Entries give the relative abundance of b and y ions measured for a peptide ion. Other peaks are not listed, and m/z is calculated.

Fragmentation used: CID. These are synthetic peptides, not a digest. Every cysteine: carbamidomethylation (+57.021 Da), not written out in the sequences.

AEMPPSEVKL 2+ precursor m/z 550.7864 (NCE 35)
201.087 (264) (b2)
260.197 (127) (y2)
288.174 (19) (y5 2+)
332.127 (172) (b3)
336.700 (40) (y6 2+)
359.265 (59) (y3)
385.226 (119) (y7 2+)
429.180 (54) (b4)
450.747 (646) (y8 2+)
485.239 (410) (b9 2+)
488.308 (38) (y4)
515.268 (43) (y9 2+)
526.233 (66) (b5)
575.340 (11) (y5)
613.265 (16) (b6)
672.393 (80) (y6)
742.308 (50) (b7)
769.445 (999) (y7)
841.376 (229) (b8)
900.486 (204) (y8)
969.471 (65) (b9)

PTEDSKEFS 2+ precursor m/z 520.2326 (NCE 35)
199.108 (212) (b2)
253.118 (153) (y2)
328.150 (71) (b3)
329.656 (4) (b6 2+)
382.161 (20) (y3)
394.177 (99) (b7 2+)
443.177 (332) (b4)
467.711 (999) (b8 2+)
471.706 (34) (y8 2+)
510.256 (63) (y4)
530.209 (69) (b5)
597.288 (311) (y5)
658.304 (164) (b6)
712.315 (306) (y6)
787.347 (208) (b7)
841.357 (772) (y7)
934.415 (140) (b8)
942.405 (390) (y8)

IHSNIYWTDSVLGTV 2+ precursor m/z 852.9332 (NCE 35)
251.150 (12) (b2)
276.155 (28) (y3)
338.182 (10) (b3)
389.239 (101) (y4)
452.225 (46) (b4)
457.730 (9) (b7 2+)
488.308 (18) (y5)
508.253 (7) (b8 2+)
565.309 (277) (b5)
575.340 (55) (y6)
609.283 (27) (b10 2+)
658.817 (117) (b11 2+)
690.367 (80) (y7)
715.359 (281) (b12 2+)
728.373 (512) (b6)
743.870 (178) (b13 2+)
791.415 (325) (y8)
794.394 (999) (b14 2+)
796.391 (49) (y14 2+)
914.452 (487) (b7)
977.494 (327) (y9)
1015.500 (185) (b8)
1130.526 (169) (b9)
1140.557 (219) (y10)
1217.559 (60) (b10)
1253.641 (6) (y11)
1316.627 (579) (b11)
1367.684 (1) (y12)
1429.711 (547) (b12)
1454.716 (9) (y13)
1486.733 (116) (b13)
1587.780 (3) (b14)

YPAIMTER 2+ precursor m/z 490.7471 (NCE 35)
175.119 (15) (y1)
261.123 (129) (b2)
268.628 (2) (y4 2+)
304.162 (16) (y2)
325.171 (2) (y5 2+)
332.160 (111) (b3)
360.689 (7) (y6 2+)
405.209 (81) (y3)
409.215 (999) (y7 2+)
445.245 (118) (b4)
536.250 (432) (y4)
576.285 (27) (b5)
649.334 (255) (y5)
677.333 (3) (b6)
720.371 (572) (y6)
806.375 (17) (b7)
817.424 (120) (y7)

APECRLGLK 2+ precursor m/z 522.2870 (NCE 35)
147.113 (2) (y1)
169.097 (24) (b2)
260.197 (18) (y2)
298.140 (32) (b3)
317.218 (39) (y3)
364.181 (3) (b6 2+)
373.721 (94) (y6 2+)
392.692 (13) (b7 2+)
430.302 (46) (y4)
438.242 (96) (y7 2+)
449.234 (57) (b8 2+)
458.170 (129) (b4)
486.768 (999) (y8 2+)
586.404 (28) (y5)
614.271 (43) (b5)
727.356 (40) (b6)
746.434 (164) (y6)
784.377 (84) (b7)
875.477 (130) (y7)
897.461 (249) (b8)
972.530 (13) (y8)

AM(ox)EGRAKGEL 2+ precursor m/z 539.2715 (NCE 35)
219.080 (131) (b2)
259.153 (21) (y5 2+)
261.145 (14) (y2)
281.126 (7) (b5 2+)
318.166 (55) (y3)
337.203 (4) (y6 2+)
348.122 (133) (b3)
365.714 (74) (y7 2+)
380.692 (164) (b7 2+)
405.144 (20) (b4)
409.203 (95) (b8 2+)
430.235 (201) (y8 2+)
446.261 (124) (y4)
473.724 (999) (b9 2+)
503.753 (240) (y9 2+)
517.298 (177) (y5)
561.245 (93) (b5)
632.282 (140) (b6)
673.399 (38) (y6)
730.421 (372) (y7)
760.377 (592) (b7)
817.398 (110) (b8)
859.463 (627) (y8)
946.441 (32) (b9)
1006.499 (3) (y9)

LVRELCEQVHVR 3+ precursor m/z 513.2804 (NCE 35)
175.119 (146) (y1)
185.134 (96) (b3 2+)
206.127 (142) (y3 2+)
213.160 (45) (b2)
249.655 (8) (b4 2+)
255.661 (95) (y4 2+)
274.187 (247) (y2)
306.197 (31) (b5 2+)
319.690 (44) (y5 2+)
369.261 (74) (b3)
384.212 (28) (y6 2+)
386.213 (88) (b6 2+)
411.246 (999) (y3)
450.734 (160) (b7 2+)
464.227 (107) (y7 2+)
498.303 (170) (b4)
510.315 (36) (y4)
520.769 (19) (y8 2+)
564.298 (76) (b9 2+)
585.290 (20) (y9 2+)
611.388 (319) (b5)
632.827 (209) (b10 2+)
638.373 (356) (y5)
663.341 (407) (y10 2+)
682.361 (169) (b11 2+)
712.875 (180) (y11 2+)
767.416 (209) (y6)
771.418 (207) (b6)
900.461 (204) (b7)
927.447 (27) (y7)
1028.519 (151) (b8)
1040.531 (1) (y8)
1127.588 (121) (b9)

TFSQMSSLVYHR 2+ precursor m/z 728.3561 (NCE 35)
249.123 (83) (b2)
312.178 (145) (y2)
336.155 (29) (b3)
387.716 (22) (y6 2+)
431.233 (10) (y7 2+)
464.214 (52) (b4)
475.241 (774) (y3)
496.753 (34) (y8 2+)
560.782 (121) (y9 2+)
574.310 (334) (y4)
595.254 (266) (b5)
604.298 (999) (y10 2+)
641.300 (24) (b11 2+)
677.832 (160) (y11 2+)
682.286 (33) (b6)
687.394 (172) (y5)
769.319 (16) (b7)
774.426 (308) (y6)
861.458 (717) (y7)
882.403 (57) (b8)
981.471 (83) (b9)
992.498 (422) (y8)
1120.557 (97) (y9)
1144.534 (51) (b10)
1207.589 (223) (y10)
1281.593 (146) (b11)

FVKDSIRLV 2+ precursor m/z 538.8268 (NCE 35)
231.170 (9) (y2)
247.144 (68) (b2)
289.153 (1) (b5 2+)
294.197 (1) (y5 2+)
345.695 (1) (b6 2+)
375.239 (18) (b3)
387.271 (56) (y3)
415.758 (999) (y7 2+)
423.745 (91) (b7 2+)
465.293 (136) (y8 2+)
480.287 (114) (b8 2+)
490.266 (126) (b4)
500.355 (59) (y4)
577.298 (14) (b5)
587.388 (274) (y5)
690.382 (15) (b6)
702.414 (679) (y6)
830.509 (403) (y7)
846.483 (15) (b7)
929.578 (9) (y8)
959.567 (4) (b8)

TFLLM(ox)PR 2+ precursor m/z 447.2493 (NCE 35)
175.119 (18) (y1)
249.123 (466) (b2)
266.649 (2) (y4 2+)
272.172 (175) (y2)
323.191 (61) (y5 2+)
362.207 (210) (b3)
396.725 (32) (y6 2+)
419.207 (171) (y3)
475.292 (56) (b4)
532.291 (387) (y4)
622.327 (86) (b5)
645.375 (999) (y5)
719.380 (15) (b6)
792.444 (6) (y6)

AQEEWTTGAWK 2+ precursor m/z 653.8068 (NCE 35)
200.103 (140) (b2)
329.146 (117) (b3)
332.177 (3) (y6 2+)
333.192 (167) (y2)
404.229 (72) (y3)
425.216 (13) (y7 2+)
458.188 (153) (b4)
461.251 (203) (y4)
554.259 (31) (y9 2+)
562.298 (204) (y5)
618.288 (78) (y10 2+)
644.267 (334) (b5)
663.346 (383) (y6)
745.315 (80) (b6)
846.363 (69) (b7)
849.425 (513) (y7)
903.384 (44) (b8)
974.421 (150) (b9)
978.468 (389) (y8)
1107.510 (999) (y9)
1160.501 (120) (b10)

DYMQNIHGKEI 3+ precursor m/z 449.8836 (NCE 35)
132.102 (4) (y1)
195.123 (1) (y3 2+)
261.145 (18) (y2)
279.098 (195) (b2)
292.164 (8) (y5 2+)
348.706 (18) (y6 2+)
389.239 (9) (y3)
405.727 (154) (y7 2+)
410.138 (36) (b3)
446.261 (1) (y4)
451.695 (1) (b7 2+)
469.756 (271) (y8 2+)
480.206 (11) (b8 2+)
535.277 (999) (y9 2+)
538.197 (14) (b4)
544.253 (13) (b9 2+)
583.320 (18) (y5)
608.774 (27) (b10 2+)
616.808 (28) (y10 2+)
652.240 (3) (b5)
696.404 (3) (y6)
765.324 (1) (b6)
810.447 (5) (y7)
938.505 (1) (y8)